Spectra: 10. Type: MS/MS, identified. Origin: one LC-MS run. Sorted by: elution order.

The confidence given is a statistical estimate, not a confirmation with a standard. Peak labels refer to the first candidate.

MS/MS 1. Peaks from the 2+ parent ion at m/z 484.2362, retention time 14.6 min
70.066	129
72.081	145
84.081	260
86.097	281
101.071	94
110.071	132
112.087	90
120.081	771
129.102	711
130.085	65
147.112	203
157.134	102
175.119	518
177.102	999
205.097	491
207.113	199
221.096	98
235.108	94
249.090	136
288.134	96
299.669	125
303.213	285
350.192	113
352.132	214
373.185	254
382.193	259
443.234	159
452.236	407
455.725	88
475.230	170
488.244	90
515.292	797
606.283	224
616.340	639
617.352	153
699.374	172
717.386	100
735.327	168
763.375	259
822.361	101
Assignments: 147.11: y1, 303.21: y2, 515.29: y4, 616.34: y5, 763.38: y6, 382.19: y6²⁺, 455.73: y7²⁺, 205.10: b2, 352.13: b3, 129.10: y1-H2O, 130.09: y1-NH3, 299.67: y5-H2O²⁺, 699.37: y6-CH4SO, 350.19: y6-CH4SO²⁺, 373.19: y6-H2O²⁺, 288.13: b3-CH4SO, 177.10: a2, 452.24: prec-CH4SO²⁺, 475.23: prec-H2O²⁺, 221.10: M[+15.9949]T-CO internal, 249.09: M[+15.9949]T internal, 70.07: Imm-P, 84.08: Imm-K-NH3, 112.09: Imm-R-NH3, 120.08: Imm-F
Putative IDs:
1. GFM[+15.9949]TPDRK [99%]
Matched intensity: 75%; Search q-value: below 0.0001; Order not shown by the fragments: P5-D6

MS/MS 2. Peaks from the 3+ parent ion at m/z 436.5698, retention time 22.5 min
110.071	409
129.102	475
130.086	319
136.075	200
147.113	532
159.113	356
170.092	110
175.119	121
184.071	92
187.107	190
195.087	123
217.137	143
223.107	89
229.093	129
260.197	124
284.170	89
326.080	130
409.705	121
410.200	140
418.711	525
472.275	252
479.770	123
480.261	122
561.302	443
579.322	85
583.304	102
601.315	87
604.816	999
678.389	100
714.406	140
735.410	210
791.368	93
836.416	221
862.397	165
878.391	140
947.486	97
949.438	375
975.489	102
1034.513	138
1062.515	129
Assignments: 147.11: y1, 260.20: y2, 479.77: y9²⁺, 561.30: y10²⁺, 604.82: y11²⁺, 187.11: b2, 129.10: y1-H2O, 130.09: y1-NH3, 159.11: a2, 136.08: Imm-Y
Putative IDs:
1. VSYARPSSEAIK [90%]
Matched intensity: 44%; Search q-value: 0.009; Order not shown by the fragments: A4-A10

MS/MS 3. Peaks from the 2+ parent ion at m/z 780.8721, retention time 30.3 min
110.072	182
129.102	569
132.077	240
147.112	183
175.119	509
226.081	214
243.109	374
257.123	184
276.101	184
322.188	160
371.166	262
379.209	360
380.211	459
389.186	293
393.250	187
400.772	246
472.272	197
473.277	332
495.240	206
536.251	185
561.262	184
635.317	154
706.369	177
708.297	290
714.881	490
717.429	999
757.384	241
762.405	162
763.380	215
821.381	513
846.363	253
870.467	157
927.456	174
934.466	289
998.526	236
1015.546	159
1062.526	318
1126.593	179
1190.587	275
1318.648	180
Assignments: 175.12: y1, 561.26: y4, 708.30: y5, 821.38: y6, 934.47: y7, 1062.53: y8, 1190.59: y9, 1318.65: y10, 243.11: b2, 371.17: b3, 757.38: y6-CH4SO, 870.47: y7-CH4SO, 998.53: y8-CH4SO, 226.08: b2-NH3, 389.19: LM[+15.9949]Q internal
Putative IDs:
1. NQQQQILM[+15.9949]QEER [99%]
Matched intensity: 39%; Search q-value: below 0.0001; Order not shown by the fragments: N1-Q2, Q9-E11

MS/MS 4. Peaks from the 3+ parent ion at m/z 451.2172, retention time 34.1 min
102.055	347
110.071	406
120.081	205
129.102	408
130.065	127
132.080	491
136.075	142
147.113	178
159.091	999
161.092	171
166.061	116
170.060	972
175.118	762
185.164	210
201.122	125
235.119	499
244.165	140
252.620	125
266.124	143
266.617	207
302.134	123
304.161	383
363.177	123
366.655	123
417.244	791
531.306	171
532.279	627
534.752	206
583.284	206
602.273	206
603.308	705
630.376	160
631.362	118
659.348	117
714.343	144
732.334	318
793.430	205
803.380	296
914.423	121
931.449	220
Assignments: 175.12: y1, 304.16: y2, 417.24: y3, 532.28: y4, 603.31: y5, 803.38: y7, 931.45: y8, 534.75: y9²⁺, 583.28: y10²⁺, 714.34: y6-H2O, 914.42: y8-NH3, 266.12: b2-H2O, 266.62: b4-NH3²⁺, 602.27: b5-H2O, 302.13: b5-NH3²⁺, 366.66: b6-NH3²⁺, 235.12: PH internal, 363.18: PHQ internal, 102.06: Imm-E, 110.07: Imm-H, 159.09: Imm-W
Putative IDs:
1. WPHQAEADLER [99%]
Matched intensity: 63%; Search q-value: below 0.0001; Order not shown by the fragments: A5-E6

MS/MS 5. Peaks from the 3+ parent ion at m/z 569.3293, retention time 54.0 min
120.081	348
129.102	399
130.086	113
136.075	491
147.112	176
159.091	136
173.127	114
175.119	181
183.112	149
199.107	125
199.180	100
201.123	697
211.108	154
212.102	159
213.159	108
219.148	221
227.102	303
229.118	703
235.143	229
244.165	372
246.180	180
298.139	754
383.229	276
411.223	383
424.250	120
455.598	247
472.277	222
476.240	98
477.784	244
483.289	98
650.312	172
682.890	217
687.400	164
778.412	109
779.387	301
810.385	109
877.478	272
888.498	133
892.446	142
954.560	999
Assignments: 147.11: y1, 246.18: y2, 472.28: y4, 687.40: y6, 954.56: y9, 477.78: y9²⁺, 682.89: y13²⁺, 455.60: y13³⁺, 229.12: b2, 129.10: y1-H2O, 130.09: y1-NH3, 211.11: b2-H2O, 201.12: a2, 298.14: PEA internal, 411.22: IPEA internal, 483.29: PAVSK internal
Putative IDs:
1. EVIPEALPAVSKPEVK [90%]
Matched intensity: 55%; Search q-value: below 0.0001; Order not shown by the fragments: E1-V2, P4-L7, P8-V10, S11-K12, P13-E14

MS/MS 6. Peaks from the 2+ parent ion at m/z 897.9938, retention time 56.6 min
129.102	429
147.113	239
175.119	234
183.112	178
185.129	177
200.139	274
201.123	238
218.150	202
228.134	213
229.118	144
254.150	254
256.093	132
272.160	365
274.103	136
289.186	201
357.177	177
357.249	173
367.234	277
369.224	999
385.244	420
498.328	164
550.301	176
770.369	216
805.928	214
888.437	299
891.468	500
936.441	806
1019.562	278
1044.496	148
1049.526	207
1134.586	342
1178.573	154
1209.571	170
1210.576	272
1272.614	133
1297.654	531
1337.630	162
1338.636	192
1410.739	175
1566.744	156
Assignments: 147.11: y1, 218.15: y2, 289.19: y3, 550.30: y5, 891.47: y9, 1019.56: y10, 1134.59: y11, 1297.65: y12, 1410.74: y13, 805.93: y15²⁺, 185.13: b2, 272.16: b3, 385.24: b4, 498.33: b5, 129.10: y1-H2O, 200.14: y2-H2O, 201.12: y2-NH3, 254.15: b3-H2O, 367.23: b4-H2O, 357.25: a4
Putative IDs:
1. IASLLYDKGANVNFAAK [99%]
Matched intensity: 52%; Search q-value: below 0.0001; Order not shown by the fragments: I1-A2, G9-V12, N13-F14
Probable second peptide in the scan: NEKGEATSQVVEIQELPEEPDPPR (3+, m/z 897.77): 175.12: y1, 369.22: y3, 936.44: y8, 1044.50: b10, 1049.53: y9, 1178.57: y10

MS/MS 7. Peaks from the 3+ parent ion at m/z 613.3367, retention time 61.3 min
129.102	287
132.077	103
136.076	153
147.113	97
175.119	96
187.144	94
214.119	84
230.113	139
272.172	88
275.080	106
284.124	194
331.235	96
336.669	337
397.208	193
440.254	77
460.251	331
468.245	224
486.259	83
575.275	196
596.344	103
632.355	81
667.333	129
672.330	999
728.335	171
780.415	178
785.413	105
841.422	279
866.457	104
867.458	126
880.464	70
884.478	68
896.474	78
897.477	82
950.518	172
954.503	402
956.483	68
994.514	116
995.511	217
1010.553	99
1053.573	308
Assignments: 175.12: y1, 272.17: y2, 460.25: y4, 575.28: y5, 672.33: y6, 336.67: y6²⁺, 785.41: y7, 884.48: y8, 728.34: b7, 841.42: b8, 954.50: b9, 1053.57: b10, 632.36: b12²⁺, 867.46: y8-NH3, 136.08: Imm-Y
Putative IDs:
1. YAAEHGVILVIPDTSPR [90%]
Matched intensity: 54%; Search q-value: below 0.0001; Organism: Nasonia vitripennis; Order not shown by the fragments: Y1-V7, T14-S15

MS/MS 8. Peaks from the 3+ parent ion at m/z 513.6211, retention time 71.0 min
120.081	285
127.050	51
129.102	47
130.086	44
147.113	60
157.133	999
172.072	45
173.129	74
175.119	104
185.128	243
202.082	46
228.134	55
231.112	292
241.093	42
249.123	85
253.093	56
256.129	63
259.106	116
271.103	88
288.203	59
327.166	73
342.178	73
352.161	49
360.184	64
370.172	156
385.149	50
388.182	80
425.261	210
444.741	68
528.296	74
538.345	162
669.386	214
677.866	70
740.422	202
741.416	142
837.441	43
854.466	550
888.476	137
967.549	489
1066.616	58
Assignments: 175.12: y1, 288.20: y2, 425.26: y3, 538.35: y4, 669.39: y5, 740.42: y6, 854.47: y7, 967.55: y8, 1066.62: y9, 677.87: y13²⁺, 185.13: b2, 837.44: y7-NH3, 157.13: a2, 202.08: GGS internal, 228.13: IN internal
Putative IDs:
1. ALGGSSVINAMIHIR [99%]
Matched intensity: 60%; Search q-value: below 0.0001; Organism: Nasonia vitripennis; Order not shown by the fragments: A1-L2, G3-S6

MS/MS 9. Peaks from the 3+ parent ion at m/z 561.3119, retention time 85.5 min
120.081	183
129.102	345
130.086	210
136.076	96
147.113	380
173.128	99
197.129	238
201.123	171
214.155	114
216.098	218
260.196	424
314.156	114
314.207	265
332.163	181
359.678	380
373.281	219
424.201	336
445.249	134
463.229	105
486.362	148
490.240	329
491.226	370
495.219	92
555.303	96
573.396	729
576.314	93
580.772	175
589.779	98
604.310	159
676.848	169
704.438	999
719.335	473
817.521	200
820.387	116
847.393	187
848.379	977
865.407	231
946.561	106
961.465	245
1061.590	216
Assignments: 147.11: y1, 260.20: y2, 373.28: y3, 486.36: y4, 573.40: y5, 704.44: y6, 817.52: y7, 946.56: y8, 1061.59: y9, 865.41: b7, 129.10: y1-H2O, 130.09: y1-NH3, 490.24: b4-H2O, 491.23: b4-NH3, 604.31: b5-NH3, 719.34: b6-NH3, 359.68: b6-H2O²⁺, 847.39: b7-H2O, 848.38: b7-NH3, 424.20: b7-H2O²⁺, 961.47: b8-NH3, 589.78: b10-H2O²⁺, 214.16: a2, 555.30: prec-H2O³⁺, 173.13: SL-CO internal, 201.12: SL internal, 314.21: SLL internal, 332.16: IMS internal, 445.25: IMSL internal, 495.22: EHID internal
Putative IDs:
1. QLEHIDEIMSLLLK [99%]
Matched intensity: 86%; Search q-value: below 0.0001; Organism: Nasonia vitripennis; Order not shown by the fragments: Q1-I5

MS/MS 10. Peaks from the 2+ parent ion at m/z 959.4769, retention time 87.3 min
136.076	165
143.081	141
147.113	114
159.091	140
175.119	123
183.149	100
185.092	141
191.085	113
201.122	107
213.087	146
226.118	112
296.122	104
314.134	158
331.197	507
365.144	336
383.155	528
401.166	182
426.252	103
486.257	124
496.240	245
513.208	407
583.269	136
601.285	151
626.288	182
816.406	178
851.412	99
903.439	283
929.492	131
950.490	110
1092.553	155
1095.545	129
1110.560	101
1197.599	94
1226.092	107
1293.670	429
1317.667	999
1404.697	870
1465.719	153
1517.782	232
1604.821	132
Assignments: 175.12: y1, 816.41: y6, 929.49: y7, 1092.55: y8, 1317.67: y10, 1404.70: y11, 1517.78: y12, 1604.82: y13, 213.09: b2, 314.13: b3, 401.17: b4, 601.29: b6, 296.12: b3-H2O, 383.16: b4-H2O, 496.24: b5-H2O, 583.27: b6-H2O, 185.09: a2, 201.12: SI internal, 226.12: PQ internal, 486.26: PTSIS internal, 136.08: Imm-Y
Putative IDs:
1. DPTSISPQYLSFLMYR [99%]
Matched intensity: 58%; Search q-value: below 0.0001; Organism: Nasonia vitripennis; Order not shown by the fragments: D1-P2, P7-Q8, S11-Y15

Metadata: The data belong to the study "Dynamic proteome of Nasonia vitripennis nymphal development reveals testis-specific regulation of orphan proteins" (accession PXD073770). The sample analysed here came from Nasonia vitripennis. Proteins were subjected to digestion with trypsin. MS/MS acquired on Q Exactive HF.